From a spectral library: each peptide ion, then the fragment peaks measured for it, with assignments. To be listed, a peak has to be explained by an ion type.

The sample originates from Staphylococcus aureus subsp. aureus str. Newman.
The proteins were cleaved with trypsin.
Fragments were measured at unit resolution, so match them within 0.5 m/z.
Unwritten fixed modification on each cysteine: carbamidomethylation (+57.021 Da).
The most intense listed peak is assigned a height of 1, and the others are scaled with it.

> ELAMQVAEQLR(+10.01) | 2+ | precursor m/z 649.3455
1113.69/0.220 "b10"
1095.72/0.075 "b10-H2O"
1055.62/0.221 "y9"
1000.63/0.055 "b9"
984.69/0.207 "y8"
983.59/0.074 "b9-NH3"
872.60/0.096 "b8"
854.61/0.074 "y7+i"
853.56/0.544 "y7"
743.49/0.163 "b7"
725.49/0.631 "y6"
626.42/1.000 "y5"
555.34/0.558 "y4"
528.31/0.128 "y9(2+)"
445.25/0.074 "b4"
426.37/0.148 "y3"
314.15/0.112 "b3"
298.18/0.093 "y2"
296.16/0.072 "b3-H2O"
243.16/0.052 "b2"
215.21/0.038 "a2"
Probability: 0.99

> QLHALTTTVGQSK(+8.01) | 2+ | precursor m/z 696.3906
1013.65/0.091 "y10"
942.61/0.112 "y9"
829.51/0.126 "y8"
728.49/0.052 "y7"
687.50/1.000 "precursor-H2O(2+)"
647.36/0.022 "b6-NH3"
627.48/0.032 "y6"
575.77/0.196 "y11(2+) or b11(2+)"
563.33/0.022 "b5"
546.36/0.045 "b5-NH3"
526.33/0.022 "y5"
450.36/0.011 "b4"
433.19/0.042 "b4-NH3"
432.33/0.012 "b4-H2O"
427.25/0.039 "y4"
362.18/0.020 "b3-NH3"
Probability: 0.99